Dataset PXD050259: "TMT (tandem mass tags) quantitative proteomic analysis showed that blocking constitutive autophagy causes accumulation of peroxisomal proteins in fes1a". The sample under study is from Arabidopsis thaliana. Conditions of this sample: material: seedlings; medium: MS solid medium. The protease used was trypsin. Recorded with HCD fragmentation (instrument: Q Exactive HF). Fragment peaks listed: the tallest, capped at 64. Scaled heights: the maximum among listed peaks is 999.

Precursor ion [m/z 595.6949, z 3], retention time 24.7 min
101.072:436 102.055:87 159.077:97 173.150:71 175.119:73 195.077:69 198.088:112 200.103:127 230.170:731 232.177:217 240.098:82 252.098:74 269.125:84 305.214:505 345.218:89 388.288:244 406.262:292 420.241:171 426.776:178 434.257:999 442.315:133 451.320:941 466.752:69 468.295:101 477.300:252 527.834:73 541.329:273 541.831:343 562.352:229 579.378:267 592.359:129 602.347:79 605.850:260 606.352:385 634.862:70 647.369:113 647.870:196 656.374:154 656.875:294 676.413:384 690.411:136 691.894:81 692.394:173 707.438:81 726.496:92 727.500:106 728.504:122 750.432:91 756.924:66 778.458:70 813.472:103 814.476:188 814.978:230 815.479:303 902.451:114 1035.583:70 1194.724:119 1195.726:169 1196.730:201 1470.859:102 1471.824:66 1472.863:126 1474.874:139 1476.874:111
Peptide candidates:
- [TMTpro]-EPAGAGDK[TMTpro]K[TMTpro] - 0.98
Molecular formula: C60[13C]21H136N14[15N]6O23
Error: +0.8 ppm
From protein: Histone H2B.10 (At5g22880, Q9FFC0)
Protein's organism: Arabidopsis thaliana
Residues whose order the peaks leave open: P2-A3, G4-D7
Ions assigned: 102.055 (imm. E); 200.103 (internal AGA); 305.214 (intact tag); 406.262 (a1); 434.257 (b1); 442.315 (y2 2+); 451.320 (y1); 602.347 (b3); 676.413 (y8 2+); 902.451 (b7)